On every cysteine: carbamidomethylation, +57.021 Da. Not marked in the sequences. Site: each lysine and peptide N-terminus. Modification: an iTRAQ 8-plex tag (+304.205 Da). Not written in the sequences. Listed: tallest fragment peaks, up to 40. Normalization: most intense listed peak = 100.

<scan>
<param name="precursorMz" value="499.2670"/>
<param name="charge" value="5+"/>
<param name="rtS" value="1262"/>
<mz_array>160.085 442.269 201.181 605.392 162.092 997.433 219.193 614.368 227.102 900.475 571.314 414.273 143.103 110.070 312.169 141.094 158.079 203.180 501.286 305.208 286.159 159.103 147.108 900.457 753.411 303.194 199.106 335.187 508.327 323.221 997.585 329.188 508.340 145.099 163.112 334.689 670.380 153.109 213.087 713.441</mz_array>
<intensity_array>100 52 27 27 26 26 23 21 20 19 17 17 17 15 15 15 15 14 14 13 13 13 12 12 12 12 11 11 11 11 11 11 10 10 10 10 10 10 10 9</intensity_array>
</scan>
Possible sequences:
- HEVTEISNTDVETQPGK (confidence 90%)
Mods: only the fixed ones
Elemental formula: C92[13C]14H174N28[15N]2O38
Precursor error: -1.2 ppm
Share of listed intensity explained: 29%
Cleavages seen: 6 of 16
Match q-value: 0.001
From protein: AHNAK nucleoprotein (Ahnak, E9Q616)
Residues: 188-204
Observed mass: 2491.299 Da
Stretches of unproven order: T4-E5, I6-Q14, G16-K17
Annotated peaks: 110.070 = imm H, 286.159 = b(2)^2, 303.194 = y(3)^2, 414.273 = a(1), 442.269 = b(1), 508.340 = y(2), 571.314 = b(2), 605.392 = y(3), 670.380 = b(3), 753.411 = b(4)-18, 900.475 = b(5)

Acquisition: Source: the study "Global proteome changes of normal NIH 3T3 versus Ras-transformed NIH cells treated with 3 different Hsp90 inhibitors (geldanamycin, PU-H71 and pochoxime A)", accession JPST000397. Sample organism: Mus musculus. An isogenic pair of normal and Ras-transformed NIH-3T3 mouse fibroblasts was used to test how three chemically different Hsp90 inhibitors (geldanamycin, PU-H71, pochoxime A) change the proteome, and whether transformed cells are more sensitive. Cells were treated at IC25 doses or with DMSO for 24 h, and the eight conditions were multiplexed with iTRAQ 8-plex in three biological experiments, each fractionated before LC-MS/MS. Sample conditions: material: cultured fibroblast cells; time: 24 h treatment; medium: DMEM with 10% fetal bovine serum; mixed in run: normal NIH-3T3 and Ras-transformed NIH-3T3 cells treated with vehicle (DMSO), geldanamycin, PU-H71 or pochoxime A. The peptides come from proteins digested with trypsin. Data were collected on TripleTOF 5600.